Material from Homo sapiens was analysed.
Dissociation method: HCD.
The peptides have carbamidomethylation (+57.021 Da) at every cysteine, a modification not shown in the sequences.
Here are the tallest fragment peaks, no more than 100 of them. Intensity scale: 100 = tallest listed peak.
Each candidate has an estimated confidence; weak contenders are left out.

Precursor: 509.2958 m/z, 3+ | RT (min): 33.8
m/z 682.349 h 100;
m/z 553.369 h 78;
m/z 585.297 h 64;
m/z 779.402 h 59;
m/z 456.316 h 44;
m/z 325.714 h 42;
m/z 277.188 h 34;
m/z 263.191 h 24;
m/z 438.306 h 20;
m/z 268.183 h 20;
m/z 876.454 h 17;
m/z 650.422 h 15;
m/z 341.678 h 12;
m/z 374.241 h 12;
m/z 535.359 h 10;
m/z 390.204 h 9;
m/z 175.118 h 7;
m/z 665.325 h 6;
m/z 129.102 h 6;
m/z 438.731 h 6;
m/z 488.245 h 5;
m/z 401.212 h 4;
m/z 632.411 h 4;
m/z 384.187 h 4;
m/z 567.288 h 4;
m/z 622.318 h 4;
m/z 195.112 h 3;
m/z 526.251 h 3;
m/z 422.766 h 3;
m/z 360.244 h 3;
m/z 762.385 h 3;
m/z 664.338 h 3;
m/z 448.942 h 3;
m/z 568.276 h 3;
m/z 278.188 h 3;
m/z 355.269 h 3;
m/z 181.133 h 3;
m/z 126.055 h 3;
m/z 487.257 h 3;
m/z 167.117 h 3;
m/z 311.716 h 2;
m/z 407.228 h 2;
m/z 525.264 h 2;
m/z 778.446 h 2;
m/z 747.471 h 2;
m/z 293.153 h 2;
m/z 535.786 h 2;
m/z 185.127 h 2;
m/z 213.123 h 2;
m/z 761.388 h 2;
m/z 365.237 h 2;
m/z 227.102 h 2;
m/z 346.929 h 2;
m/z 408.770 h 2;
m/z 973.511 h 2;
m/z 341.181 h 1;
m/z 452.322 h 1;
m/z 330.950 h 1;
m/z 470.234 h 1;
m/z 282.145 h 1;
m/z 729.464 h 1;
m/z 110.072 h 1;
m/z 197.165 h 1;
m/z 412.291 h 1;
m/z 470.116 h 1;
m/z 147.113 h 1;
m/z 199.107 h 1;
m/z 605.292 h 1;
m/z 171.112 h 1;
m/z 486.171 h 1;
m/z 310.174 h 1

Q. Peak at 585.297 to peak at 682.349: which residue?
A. Observed difference: 97.052. Matching residue: proline (P). Residue mass: 97.053.

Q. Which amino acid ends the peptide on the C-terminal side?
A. Arginine, R.

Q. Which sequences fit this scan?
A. {"KLITPPPPPPSPER": "99%"}

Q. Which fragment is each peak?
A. {"int PP-28": 167.117, "int TP-28": 171.112, "y1": 175.118, "int PP": 195.112, "int TP": 199.107, "int PE": 227.102, "b5-18(2+)": 268.183, "b5(2+)": 277.188, "int PPS": 282.145, "y5(2+)": 293.153, "b6(2+)": 325.714, "y6(2+)": 341.678, "b3": 355.269, "b7-18(2+)": 365.237, "b7(2+)": 374.241, "y3-17": 384.187, "y7(2+)": 390.204, "y3": 401.212, "b8(2+)": 422.766, "b4-18": 438.306, "y8(2+)": 438.731, "b4": 456.316, "y4-18": 470.234, "y9(2+)": 487.257, "y4": 488.245, "b5-18": 535.359, "y10(2+)": 535.786, "b5": 553.369, "y5-18": 567.288, "y5-17": 568.276, "y5": 585.297, "int PPPSPE": 605.292, "b6-18": 632.411, "b6": 650.422, "y6-18": 664.338, "y6-17": 665.325, "y6": 682.349, "b7-18": 729.464, "b7": 747.471, "y7-18": 761.388, "y7": 779.402, "y8": 876.454, "y9": 973.511}